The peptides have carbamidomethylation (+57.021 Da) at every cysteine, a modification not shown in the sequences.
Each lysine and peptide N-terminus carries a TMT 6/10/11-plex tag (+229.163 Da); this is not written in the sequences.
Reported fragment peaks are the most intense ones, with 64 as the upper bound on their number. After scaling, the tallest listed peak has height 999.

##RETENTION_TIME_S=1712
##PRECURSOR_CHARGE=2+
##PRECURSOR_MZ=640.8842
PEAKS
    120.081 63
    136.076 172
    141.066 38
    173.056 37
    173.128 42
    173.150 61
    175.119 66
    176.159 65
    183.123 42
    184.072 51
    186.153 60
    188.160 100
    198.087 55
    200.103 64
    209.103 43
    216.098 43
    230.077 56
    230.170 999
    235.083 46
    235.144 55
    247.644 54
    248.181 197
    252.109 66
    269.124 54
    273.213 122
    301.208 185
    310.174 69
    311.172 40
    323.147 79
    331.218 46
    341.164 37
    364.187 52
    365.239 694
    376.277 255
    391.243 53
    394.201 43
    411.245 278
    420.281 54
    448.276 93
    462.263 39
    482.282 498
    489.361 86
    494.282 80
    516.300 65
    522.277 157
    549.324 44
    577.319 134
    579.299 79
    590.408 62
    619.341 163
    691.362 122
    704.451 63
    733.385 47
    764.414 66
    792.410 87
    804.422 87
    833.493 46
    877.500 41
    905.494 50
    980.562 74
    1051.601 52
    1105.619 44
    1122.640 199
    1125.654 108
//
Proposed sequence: AFENTLK (confidence 0.99)
Mods: only the fixed ones; Calculated mass: 1279.7542 Da; Mass error: -0.3 ppm; Matched intensity: 37%; Neutral mass: 1279.754 Da; Order taken from the database: none
Fragment assignments: 120.08 (immonium F) | 230.17 (whole tag) | 273.21 (a1) | 301.21 (b1) | 376.28 (y1) | 420.28 (a2) | 448.28 (b2) | 489.36 (y2) | 549.32 (a3) | 577.32 (b3) | 590.41 (y3) | 691.36 (b4) | 704.45 (y4) | 764.41 (a5) | 792.41 (b5) | 833.49 (y5) | 877.50 (a6) | 905.49 (b6) | 980.56 (y6)

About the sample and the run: Material from Rattus norvegicus was analysed. Sample conditions: material: whole brain. Cleavage enzyme: trypsin. The fragmentation method was HCD, and the measurements were made on Orbitrap Fusion.